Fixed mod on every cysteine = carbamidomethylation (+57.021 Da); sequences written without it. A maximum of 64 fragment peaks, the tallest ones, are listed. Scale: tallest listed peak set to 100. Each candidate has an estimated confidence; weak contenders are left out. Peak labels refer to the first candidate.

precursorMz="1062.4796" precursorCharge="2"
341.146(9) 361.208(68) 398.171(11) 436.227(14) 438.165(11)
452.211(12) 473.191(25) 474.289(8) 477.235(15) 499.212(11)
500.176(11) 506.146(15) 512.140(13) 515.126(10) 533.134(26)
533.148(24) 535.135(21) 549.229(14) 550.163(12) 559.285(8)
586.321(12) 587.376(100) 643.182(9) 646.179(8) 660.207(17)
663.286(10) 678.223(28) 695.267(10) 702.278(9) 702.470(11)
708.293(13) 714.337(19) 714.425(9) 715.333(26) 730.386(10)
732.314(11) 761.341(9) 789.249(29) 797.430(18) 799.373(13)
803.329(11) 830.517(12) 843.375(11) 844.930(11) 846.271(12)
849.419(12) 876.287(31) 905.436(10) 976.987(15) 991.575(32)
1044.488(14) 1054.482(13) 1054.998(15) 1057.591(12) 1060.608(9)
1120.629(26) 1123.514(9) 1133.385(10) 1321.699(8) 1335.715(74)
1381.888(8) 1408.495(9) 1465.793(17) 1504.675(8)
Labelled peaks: 361.21 -> y3+ | 474.29 -> y4+ | 587.38 -> y5+ | 991.58 -> y8+ | 1120.63 -> y9+ | 1335.72 -> y11+ | 550.16 -> b4+ | 678.22 -> b5+ | 789.25 -> b6+ | 876.29 -> b7+ | 1133.39 -> b9+ | 660.21 -> b5-H2O+ | 549.23 -> QEYQ internal
Call: CEMEQQ(-nh3)SQEYQILLDVK (prob. 0.65) / CEMEQ(-nh3)QSQEYQILLDVK (prob. 0.10)
Localization is not certain.
Measured neutral mass: 2122.945 Da

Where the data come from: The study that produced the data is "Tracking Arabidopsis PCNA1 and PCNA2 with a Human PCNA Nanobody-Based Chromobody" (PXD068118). The material is from Arabidopsis thaliana. Experimental condition: material: flower buds; genotype: pPCNA1-PCNA1-TagRFP expressing; treatment: pull-down with RFP-Trap; extract: formaldehyde cross-linked RFP-Trap immunoprecipitate. Protein digestion was performed with trypsin. Instrument used: timsTOF Pro 2.